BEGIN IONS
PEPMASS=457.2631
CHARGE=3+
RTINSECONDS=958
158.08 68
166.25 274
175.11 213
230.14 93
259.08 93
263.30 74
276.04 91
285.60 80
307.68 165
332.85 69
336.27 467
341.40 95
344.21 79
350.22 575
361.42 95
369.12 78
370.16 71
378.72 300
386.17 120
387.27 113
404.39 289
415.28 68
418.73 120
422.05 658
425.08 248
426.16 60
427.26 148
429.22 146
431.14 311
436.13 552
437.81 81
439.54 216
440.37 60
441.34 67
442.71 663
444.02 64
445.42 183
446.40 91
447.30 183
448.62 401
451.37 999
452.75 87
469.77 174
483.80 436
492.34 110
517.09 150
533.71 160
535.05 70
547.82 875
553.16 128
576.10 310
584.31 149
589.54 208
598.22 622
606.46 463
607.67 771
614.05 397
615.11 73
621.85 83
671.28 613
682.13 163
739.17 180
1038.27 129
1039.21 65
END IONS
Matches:
  [+229.1629]-RPSEGPLQTR [99%]
Monoisotopic mass: 1368.7677 Da
Precursor mass error: -0.1 ppm
Cleavage: one end was not made by the enzyme
Fragment annotation: 451.37 precursor-H2O+++, 547.82 b8++, 598.22 b9++, 671.28 y6+, 350.22 b4++, 336.27 y6++, 483.80 b7++, 378.72 b5++, 404.39 y3+, 175.11 y1+, 589.54 b9-H2O++, 307.68 y5++, 517.09 y4+, 427.26 b6++, 386.17 b1+ or y3-H2O+, 259.08 y2-NH3+ or y4++, 276.04 y2+, 285.60 b3++, 158.08 y1-NH3+

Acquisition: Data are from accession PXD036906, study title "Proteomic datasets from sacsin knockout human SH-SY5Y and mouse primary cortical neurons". The origin of the sample is Mus musculus. Peptides were generated by digestion with trypsin. Fragment ions were generated by CID. Fragment tolerance: 0.5 m/z.